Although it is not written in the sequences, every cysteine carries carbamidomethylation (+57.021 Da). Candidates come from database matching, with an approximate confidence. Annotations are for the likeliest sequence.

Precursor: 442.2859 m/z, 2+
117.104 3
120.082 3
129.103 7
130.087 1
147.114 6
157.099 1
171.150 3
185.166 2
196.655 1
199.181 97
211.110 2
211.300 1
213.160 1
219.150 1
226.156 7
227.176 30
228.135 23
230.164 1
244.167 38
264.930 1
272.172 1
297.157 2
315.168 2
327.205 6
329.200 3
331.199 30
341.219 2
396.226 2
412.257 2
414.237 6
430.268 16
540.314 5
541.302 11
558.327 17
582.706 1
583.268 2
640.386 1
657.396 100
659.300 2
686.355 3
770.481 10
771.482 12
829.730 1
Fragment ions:
y1-18 129.103
y1-17 130.087
y1 147.114
int(IV-28) 185.166
a2 199.181
int(IV) 213.160
y2-18 226.156
b2 227.176
int(VQ) 228.135
y2 244.167
int(QVS-18) 297.157
int(QVS) 315.168
int(VQV) 327.205
y6^2 329.200
y3 331.199
int(IVQ) 341.219
y4-18 412.257
int(VQVS) 414.237
y4 430.268
y5-18 540.314
y5-17 541.302
y5 558.327
y6 657.396
y7 770.481
Likeliest peptide: LIVQVSPK
Confidence: 0.99
Close rivals: n/a
Chemical formula: C41H74N10O11; Precursor error: +3.8 ppm; Bonds covered: 7 of 7; Source protein: Neurotrimin (NTM, Q9P121); Species: Homo sapiens

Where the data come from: The sample was sourced from Homo sapiens. Tandem mass spectra were obtained by HCD.